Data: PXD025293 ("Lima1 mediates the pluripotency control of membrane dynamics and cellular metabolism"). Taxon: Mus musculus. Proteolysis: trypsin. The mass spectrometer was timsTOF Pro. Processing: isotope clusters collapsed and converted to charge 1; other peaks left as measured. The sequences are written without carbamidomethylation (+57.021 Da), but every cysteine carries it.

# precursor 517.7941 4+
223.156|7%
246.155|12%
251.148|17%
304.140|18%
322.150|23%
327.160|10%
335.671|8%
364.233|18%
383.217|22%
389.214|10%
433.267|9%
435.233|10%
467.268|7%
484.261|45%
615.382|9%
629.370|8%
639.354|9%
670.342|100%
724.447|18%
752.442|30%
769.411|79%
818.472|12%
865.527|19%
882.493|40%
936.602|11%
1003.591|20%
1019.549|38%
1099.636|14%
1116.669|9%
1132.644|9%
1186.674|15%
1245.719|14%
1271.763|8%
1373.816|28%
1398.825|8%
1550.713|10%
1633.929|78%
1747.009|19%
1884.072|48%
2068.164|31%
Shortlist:
1) SPHIPYKLLHLVWTHAR (99%)
Precursor mass error: -2.8 ppm | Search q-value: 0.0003 | Protein: Ubiquitin carboxyl-terminal hydrolase 22 (Usp22, Q5DU02) | Measured neutral mass: 2067.147 Da | Residues whose order the peaks leave open: S1-P2, P5-Y6, A16-R17
Fragment assignments: {"670.34": "y5", "769.41": "y6", "1633.93": "y13", "1884.07": "y15", "484.26": "y4", "882.49": "y7", "1019.55": "y8", "2068.16": "prec", "752.44": "internal-PYKLLH", "1373.82": "y11", "322.15": "b3", "383.22": "y3", "1747.01": "y14", "364.23": "internal-LLH", "304.14": "b3-H2O", "251.15": "internal-HI", "1186.67": "b10", "1245.72": "y10", "246.16": "y2", "327.16": "y5-NH3^2", "435.23": "b4", "615.38": "internal-PYKLL", "1132.64": "y9", "335.67": "y5^2", "1398.83": "b12", "223.16": "internal-HI-CO"}